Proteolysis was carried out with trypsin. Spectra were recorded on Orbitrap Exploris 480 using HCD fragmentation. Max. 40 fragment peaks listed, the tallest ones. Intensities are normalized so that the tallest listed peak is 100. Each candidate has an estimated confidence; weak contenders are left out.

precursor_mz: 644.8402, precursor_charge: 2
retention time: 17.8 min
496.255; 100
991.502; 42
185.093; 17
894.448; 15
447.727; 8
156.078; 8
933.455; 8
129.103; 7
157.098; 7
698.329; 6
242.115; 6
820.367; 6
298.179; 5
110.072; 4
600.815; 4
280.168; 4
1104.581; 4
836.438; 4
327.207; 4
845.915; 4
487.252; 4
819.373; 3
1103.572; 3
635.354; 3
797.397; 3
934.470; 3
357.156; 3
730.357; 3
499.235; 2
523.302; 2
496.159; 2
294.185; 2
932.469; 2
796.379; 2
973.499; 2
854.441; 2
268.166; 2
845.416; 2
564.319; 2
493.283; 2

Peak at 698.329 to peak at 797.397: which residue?
They sit 99.068 apart, and that matches valine (V) (residue mass 99.068).

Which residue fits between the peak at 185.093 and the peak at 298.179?
Observed difference: 113.086. Matching residue: leucine or isoleucine (L/I). Residue mass: 113.084.

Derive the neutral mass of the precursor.
Using (m/z − 1.00728) × 2, the mass is 1287.666 Da.

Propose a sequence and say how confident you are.
SPIPPVAQAASGGH
Reliability: almost certain, 99%

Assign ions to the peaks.
110.072 → Imm-H
156.078 → y1
157.098 → a2
185.093 → b2
268.166 → int PVA
280.168 → b3-H2O
294.185 → int PPV
298.179 → b3
357.156 → y4
447.727 → y10++
487.252 → y11-H2O++
493.283 → int PPVAQ
496.255 → y11++
499.235 → y6
564.319 → int PPVAQA
698.329 → y8
797.397 → y9
894.448 → y10
973.499 → y11-H2O
991.502 → y11
1104.581 → y12

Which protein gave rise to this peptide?
Cytochrome C (C3Y92_18545, A0A4P6I522, Solidesulfovibrio carbinolicus), residues 125 to 138.

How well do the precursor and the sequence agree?
+6.7 ppm, based on a calculated m/z of 644.8359.